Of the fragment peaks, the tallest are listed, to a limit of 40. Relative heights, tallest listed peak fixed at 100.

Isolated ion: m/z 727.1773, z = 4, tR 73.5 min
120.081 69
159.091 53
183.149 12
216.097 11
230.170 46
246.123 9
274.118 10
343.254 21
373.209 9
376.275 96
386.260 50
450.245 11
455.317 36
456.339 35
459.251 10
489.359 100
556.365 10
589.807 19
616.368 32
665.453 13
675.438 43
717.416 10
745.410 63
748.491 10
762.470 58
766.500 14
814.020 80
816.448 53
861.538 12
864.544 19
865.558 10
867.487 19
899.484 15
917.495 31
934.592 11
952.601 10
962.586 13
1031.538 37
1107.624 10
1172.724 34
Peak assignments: y1 +K[TMT6plex] at 376.275 | y2 +L at 489.359 | y3 +W at 675.438 | y4 +S at 762.470 | y5 +V at 861.538 | y6 +T at 962.586 | y8 +PI at 1172.724 | y10(2+) +PK[TMT6plex] at 814.020 | y11(2+) +T at 864.544 | b1 +[TMT6plex]-L at 343.254 | b2 +I at 456.339 | b3 +C[Carbamidomethyl] at 616.368 | b4 +E at 745.410 | b5 +A at 816.448 | b6 +T at 917.495 | b7 +N at 1031.538 | b11(2+) at 867.487 | b6-H2O at 899.484 | b16-NH3(2+) at 1107.624 | a4 at 717.416 | int(TN) at 216.097 | int(SW-CO) at 246.123 | int(SW) at 274.118 | int(PK[TMT6plex]) at 455.317 | int(TPK[TMT6plex]) at 556.365 | int(PK[TMT6plex]PI) at 665.453 | int(PK[TMT6plex]PIT) at 766.500 | F immonium at 120.081 | W immonium at 159.091 | whole tag at 230.170
Possible identities:
1. [TMT6plex]-LIC[Carbamidomethyl]EATNFTPK[TMT6plex]PITVSWLK[TMT6plex] - 0.99
Theoretical neutral mass: 2904.6756 Da
Precursor error: +1.6 ppm
Bonds covered: 16 of 18
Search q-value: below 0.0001
Protein: Immunoglobulin heavy constant mu (Ighm, P01872)
Position in protein: 133-151
Species: Mus musculus

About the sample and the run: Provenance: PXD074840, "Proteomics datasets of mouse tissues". The origin of the sample is Mus musculus. Proteins were digested with trypsin. Run on Orbitrap Exploris 240, fragmented with HCD.